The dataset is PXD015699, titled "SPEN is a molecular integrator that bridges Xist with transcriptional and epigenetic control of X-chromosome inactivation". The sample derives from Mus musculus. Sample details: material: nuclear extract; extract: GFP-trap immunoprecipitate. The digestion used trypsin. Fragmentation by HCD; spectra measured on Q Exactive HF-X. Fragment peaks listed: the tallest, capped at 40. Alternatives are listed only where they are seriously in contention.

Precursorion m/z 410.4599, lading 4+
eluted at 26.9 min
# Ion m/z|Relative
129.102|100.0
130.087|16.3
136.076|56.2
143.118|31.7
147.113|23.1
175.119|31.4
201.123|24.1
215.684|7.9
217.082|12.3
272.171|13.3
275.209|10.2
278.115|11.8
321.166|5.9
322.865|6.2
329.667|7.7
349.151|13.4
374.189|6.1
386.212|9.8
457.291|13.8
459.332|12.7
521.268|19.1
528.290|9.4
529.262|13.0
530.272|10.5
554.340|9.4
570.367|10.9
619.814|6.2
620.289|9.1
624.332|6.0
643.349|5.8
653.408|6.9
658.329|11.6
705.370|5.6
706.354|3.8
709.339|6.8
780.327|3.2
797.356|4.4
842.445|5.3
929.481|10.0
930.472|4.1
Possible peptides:
- TDALTAHSAIHGTTSR (prob. 0.99)
Mods: none | Mass error: -1.0 ppm | Intensity explained: 20% | Backbone bonds with an ion: 8 of 15 | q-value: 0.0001 | Order not fixed by the main ion series: T1-D2, A3-L4, T5-H7, G12-S15
Fragment matches: y1 (175.119); b2 (217.082); y6++ (329.667); y7++ (386.212); y5 (521.268); y12++ (619.814); y6 (658.329); y8 (842.445); y9 (929.481)